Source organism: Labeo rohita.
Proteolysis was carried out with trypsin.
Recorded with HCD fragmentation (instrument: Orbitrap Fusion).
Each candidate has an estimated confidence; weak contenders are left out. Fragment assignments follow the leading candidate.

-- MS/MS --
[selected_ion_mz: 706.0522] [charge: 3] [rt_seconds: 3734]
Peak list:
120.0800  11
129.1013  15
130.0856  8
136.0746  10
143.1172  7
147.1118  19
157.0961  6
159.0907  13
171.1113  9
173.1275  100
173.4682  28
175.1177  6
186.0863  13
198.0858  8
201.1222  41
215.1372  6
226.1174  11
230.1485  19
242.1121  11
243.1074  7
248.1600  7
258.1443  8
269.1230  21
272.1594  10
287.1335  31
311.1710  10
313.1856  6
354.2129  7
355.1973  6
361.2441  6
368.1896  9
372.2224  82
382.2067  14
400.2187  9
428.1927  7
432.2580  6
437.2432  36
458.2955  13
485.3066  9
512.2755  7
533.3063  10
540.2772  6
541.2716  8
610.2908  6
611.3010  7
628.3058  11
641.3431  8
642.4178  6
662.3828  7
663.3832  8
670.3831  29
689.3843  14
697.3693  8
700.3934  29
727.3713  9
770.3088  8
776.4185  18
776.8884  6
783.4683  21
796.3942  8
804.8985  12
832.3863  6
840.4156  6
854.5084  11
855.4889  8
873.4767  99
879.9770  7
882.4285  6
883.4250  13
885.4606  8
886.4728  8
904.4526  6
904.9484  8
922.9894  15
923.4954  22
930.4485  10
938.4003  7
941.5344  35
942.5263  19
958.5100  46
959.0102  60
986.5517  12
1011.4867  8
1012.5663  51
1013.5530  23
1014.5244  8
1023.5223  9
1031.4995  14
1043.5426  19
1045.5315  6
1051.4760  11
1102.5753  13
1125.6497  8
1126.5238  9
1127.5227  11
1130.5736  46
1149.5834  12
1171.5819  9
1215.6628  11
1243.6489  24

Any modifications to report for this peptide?
None to report.

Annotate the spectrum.
129.1013 is y1-H2O | 130.0856 is y1-NH3 | 147.1118 is y1 | 159.0907 is imm(W) | 173.1275 is a2 | 201.1222 is b2 | 242.1121 is int. PSG | 258.1443 is int. GVT | 272.1594 is b3 | 355.1973 is int. IPSG | 432.2580 is y3 | 437.2432 is y8^2 | 533.3063 is y4 | 628.3058 is int. PSGVTW | 641.3431 is b7-H2O | 689.3843 is y6 | 776.4185 is y7 | 840.4156 is b9-NH3 | 873.4767 is y8 | 922.9894 is y18^2 | 923.4954 is y18^2 iso1 | 958.5100 is y19^2 | 959.0102 is y19^2 iso1 | 986.5517 is y9 | 1031.4995 is b11 | 1102.5753 is a12 | 1130.5736 is b12 | 1215.6628 is a13 | 1243.6489 is b13

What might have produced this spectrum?
1. SIASSGRPTSSVIPSGVTWVK [99%]
Another precursor seems to contribute: ANTIASALGQIPQK, 2+, precursor 706.40. Ions: 186.0863 is b2 | 287.1335 is b3 | 372.2224 is y3 | 400.2187 is b4 | 485.3066 is y4 | 670.3831 is y6 | 783.4683 is y7 | 854.5084 is y8 | 941.5344 is y9 | 1012.5663 is y10 | 1125.6497 is y11